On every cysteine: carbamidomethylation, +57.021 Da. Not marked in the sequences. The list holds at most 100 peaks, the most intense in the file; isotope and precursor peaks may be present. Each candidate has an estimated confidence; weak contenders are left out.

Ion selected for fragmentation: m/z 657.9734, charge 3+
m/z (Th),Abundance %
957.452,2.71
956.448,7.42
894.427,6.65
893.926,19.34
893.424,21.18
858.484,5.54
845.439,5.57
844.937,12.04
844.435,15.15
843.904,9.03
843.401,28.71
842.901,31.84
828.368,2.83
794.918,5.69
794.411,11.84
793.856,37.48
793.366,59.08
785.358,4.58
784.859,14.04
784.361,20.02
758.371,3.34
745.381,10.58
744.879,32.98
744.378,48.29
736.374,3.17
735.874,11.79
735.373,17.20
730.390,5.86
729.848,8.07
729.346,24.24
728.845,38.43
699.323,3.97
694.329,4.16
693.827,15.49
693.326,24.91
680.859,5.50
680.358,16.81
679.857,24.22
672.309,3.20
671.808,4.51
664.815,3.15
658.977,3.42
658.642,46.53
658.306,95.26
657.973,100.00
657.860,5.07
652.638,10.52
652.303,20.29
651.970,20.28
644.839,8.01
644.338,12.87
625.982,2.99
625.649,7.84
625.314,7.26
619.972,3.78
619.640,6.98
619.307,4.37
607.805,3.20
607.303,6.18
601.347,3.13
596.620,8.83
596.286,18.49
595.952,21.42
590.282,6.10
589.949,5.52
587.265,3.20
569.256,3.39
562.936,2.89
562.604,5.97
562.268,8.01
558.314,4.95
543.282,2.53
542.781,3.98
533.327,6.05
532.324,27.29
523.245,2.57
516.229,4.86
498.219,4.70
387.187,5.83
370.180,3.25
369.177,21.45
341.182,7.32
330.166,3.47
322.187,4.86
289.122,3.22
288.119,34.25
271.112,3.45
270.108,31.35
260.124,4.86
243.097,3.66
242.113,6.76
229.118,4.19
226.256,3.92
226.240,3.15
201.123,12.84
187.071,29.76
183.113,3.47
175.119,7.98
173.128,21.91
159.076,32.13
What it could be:
- DATVEAGDEKKES(ph)PIFR, 99%
Modifications: phosphorylation on S13; Molecular formula: C81H131N22O33P; Precursor error: -0.1 ppm; Bond coverage: 13 of 16; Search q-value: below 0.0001; Residues whose order the peaks leave open: D1-A2, P14-I15
Fragment assignments: 159.076 a2, 173.128 int(TV-CO), 175.119 y1, 183.113 int(TV-H2O), 187.071 b2, 201.123 int(TV), 229.118 int(VE), 260.124 a3, 270.108 b3-H2O, 271.112 b3-H2O 13C, 288.119 b3, 289.122 b3 13C, 322.187 y2, 330.166 int(TVE), 369.177 b4-H2O, 370.180 b4-H2O 13C, 387.187 b4, 498.219 b5-H2O, 516.229 b5, 532.324 y4, 533.327 y4 13C, 542.781 y8^2+, 543.282 y8^2+ 13C, 558.314 y9-H3PO4^2+, 562.268 y14^3+, 562.604 y14^3+ 13C, 562.936 y14^3+ 13C2, 569.256 b6-H2O, 587.265 b6, 595.952 y15^3+, 596.286 y15^3+ 13C, 596.620 y15^3+ 13C2, 601.347 y5-H3PO4, 607.303 y9^2+, 607.805 y9^2+ 13C, 625.314 prec-H3PO4^3+, 625.649 prec-H3PO4^3+ 13C, 625.982 prec-H3PO4^3+ 13C2, 644.338 y11-H3PO4^2+, 644.839 y11-H3PO4^2+ 13C, 651.970 prec-H2O^3+, 652.303 prec-H2O^3+ 13C, 652.638 prec-H2O^3+ 13C2, 657.973 prec^3+, 658.306 prec^3+ 13C, 658.642 prec^3+ 13C2, 658.977 prec^3+ 13C3, 664.815 y10^2+, 671.808 b13-H3PO4^2+, 672.309 b13-H3PO4^2+ 13C, 679.857 y12-H3PO4^2+, 680.358 y12-H3PO4^2+ 13C, 680.859 y12-H3PO4^2+ 13C2, 693.326 y11^2+, 693.827 y11^2+ 13C, 694.329 y11^2+ 13C2, 699.323 y5, 728.845 y12^2+, 729.346 y12^2+ 13C, 729.848 y12^2+ 13C2, 730.390 y6-H3PO4, 744.378 y13-H3PO4^2+, 744.879 y13-H3PO4^2+ 13C, 745.381 y13-H3PO4^2+ 13C2, 784.361 y13-H2O^2+, 784.859 y13-H2O^2+ 13C, 785.358 y13-H2O^2+ 13C2, 793.366 y13^2+, 828.368 y6, 842.901 y14^2+, 843.401 y14^2+ 13C, 843.904 y14^2+ 13C2, 844.435 y15-H3PO4^2+, 844.937 y15-H3PO4^2+ 13C, 845.439 y15-H3PO4^2+ 13C2, 858.484 y7-H3PO4, 893.424 y15^2+, 893.926 y15^2+ 13C, 894.427 y15^2+ 13C2

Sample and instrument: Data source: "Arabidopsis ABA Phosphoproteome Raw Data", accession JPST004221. Sample: Arabidopsis thaliana. Sample details: strain: Col-0; genotype: wild type; material: root; treatment: abscisic acid (ABA); dose: 50 µM; time: 0 min; extract: phosphopeptide enrichment (HAMMOC). The digest was prepared with trypsin. For these measurements the instrument was Q Exactive and fragmentation was done by HCD.